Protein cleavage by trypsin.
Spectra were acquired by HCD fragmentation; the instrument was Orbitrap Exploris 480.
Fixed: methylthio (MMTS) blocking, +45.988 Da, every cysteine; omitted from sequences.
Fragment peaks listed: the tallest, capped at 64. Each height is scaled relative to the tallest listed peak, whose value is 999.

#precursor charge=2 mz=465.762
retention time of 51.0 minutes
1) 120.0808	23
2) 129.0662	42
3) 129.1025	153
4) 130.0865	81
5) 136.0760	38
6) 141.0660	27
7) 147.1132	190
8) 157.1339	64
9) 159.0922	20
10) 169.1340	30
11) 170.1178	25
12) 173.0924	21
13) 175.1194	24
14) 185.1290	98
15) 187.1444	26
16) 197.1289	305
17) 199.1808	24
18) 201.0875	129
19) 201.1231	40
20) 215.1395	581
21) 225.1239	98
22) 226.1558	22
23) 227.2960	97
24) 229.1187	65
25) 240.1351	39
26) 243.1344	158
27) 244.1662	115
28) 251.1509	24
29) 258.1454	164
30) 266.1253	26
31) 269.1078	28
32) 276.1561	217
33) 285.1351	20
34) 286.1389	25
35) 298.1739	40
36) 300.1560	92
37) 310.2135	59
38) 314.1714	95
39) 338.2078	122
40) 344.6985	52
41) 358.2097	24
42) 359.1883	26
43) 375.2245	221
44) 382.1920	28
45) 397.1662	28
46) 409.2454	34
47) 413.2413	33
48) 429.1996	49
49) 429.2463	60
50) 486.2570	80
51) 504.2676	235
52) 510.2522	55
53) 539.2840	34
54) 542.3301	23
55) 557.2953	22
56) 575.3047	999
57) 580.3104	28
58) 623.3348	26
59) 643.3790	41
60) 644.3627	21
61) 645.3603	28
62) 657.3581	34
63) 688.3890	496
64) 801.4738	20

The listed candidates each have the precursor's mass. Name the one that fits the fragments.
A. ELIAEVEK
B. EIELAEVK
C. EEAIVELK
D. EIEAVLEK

It is A, ELIAEVEK. A count of matched b and y ions gives 9 for A, 6 for B, 2 for C and 6 for D.

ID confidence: 0.99
Assigned peaks: 147.11: y1, 276.16: y2, 375.22: y3, 504.27: y4, 575.30: y5, 688.39: y6, 344.70: y6++, 801.47: y7, 243.13: b2, 129.10: y1-H2O, 130.09: y1-NH3, 258.15: y2-H2O, 486.26: y4-H2O, 557.30: y5-H2O, 225.12: b2-H2O, 338.21: b3-H2O, 409.25: b4-H2O, 215.14: a2, 157.13: internal-IA-CO, 173.09: internal-AE-CO, 185.13: internal-IA, 201.09: internal-AE, 201.12: internal-EV-CO, 229.12: internal-EV, 300.16: internal-AEV, 314.17: internal-IAE, 413.24: internal-IAEV, 429.20: internal-AEVE